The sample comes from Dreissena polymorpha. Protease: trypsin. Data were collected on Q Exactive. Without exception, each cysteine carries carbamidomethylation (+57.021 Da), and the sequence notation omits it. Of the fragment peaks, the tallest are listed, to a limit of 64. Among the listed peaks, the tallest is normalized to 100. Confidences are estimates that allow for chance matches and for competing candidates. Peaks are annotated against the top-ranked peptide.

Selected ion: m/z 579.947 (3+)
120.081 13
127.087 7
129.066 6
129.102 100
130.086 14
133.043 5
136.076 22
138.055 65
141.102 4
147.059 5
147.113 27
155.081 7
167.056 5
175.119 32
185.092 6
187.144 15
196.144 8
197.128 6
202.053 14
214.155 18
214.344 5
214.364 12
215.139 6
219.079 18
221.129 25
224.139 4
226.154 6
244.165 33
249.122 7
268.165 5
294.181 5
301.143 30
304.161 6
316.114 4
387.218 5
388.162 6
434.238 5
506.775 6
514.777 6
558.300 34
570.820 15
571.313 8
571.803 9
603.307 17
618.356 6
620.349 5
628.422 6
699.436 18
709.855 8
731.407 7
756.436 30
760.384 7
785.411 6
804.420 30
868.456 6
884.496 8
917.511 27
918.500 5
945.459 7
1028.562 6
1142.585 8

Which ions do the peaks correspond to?
ion	m/z
y1	147.11
y2	244.17
y7	756.44
y8	884.50
y10	1028.56
y10^2+	514.78
y11	1142.59
y11^2+	571.80
y13^2+	709.86
y14^2+	760.38
b2	219.08
y1-H2O	129.10
y1-NH3	130.09
y2-H2O	226.15
y8-NH3^2+	434.24
b2-CH4SO	155.08
imm(F)	120.08

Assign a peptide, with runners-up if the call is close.
AM[+15.9949]TFENGSQGGERLPK
Estimated probability: 99%

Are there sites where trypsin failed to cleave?
1 left uncut: after R13.

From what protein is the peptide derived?
Uncharacterized protein (DPMN_027131, A0A9D4LUP3), residues 108 to 123.

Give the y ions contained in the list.
y1, y2, y7, y8, y10, y11, y13 and y14.

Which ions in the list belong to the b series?
b2.